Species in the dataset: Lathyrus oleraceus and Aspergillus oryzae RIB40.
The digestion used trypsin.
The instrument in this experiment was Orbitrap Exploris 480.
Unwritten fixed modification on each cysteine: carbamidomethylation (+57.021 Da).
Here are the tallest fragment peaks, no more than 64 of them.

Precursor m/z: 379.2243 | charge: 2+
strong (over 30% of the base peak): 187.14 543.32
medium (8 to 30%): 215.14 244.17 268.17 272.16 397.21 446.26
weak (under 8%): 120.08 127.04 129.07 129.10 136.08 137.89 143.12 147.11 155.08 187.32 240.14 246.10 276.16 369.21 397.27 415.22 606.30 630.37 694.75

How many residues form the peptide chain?
7 residues long.

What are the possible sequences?
1. TIPGLEK: confident

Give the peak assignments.
* 147.11 = y1
* 276.16 = y2
* 446.26 = y4
* 543.32 = y5
* 272.16 = y5^2
* 215.14 = b2
* 369.21 = b4
* 129.10 = y1-H2O
* 187.14 = a2
* 155.08 = int(PG)
* 268.17 = int(IPG)
* 397.21 = int(PGLE)

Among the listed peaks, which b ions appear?
b2 and b4.

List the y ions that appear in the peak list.
y1, y2, y4 and y5.

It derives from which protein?
D-xylose reductase [NAD(P)H] (AO090003001045, Q2UJW6, Aspergillus oryzae), residues 172 to 178; the same sequence is also encoded elsewhere (other genes: 1).

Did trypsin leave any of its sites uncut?
There are none.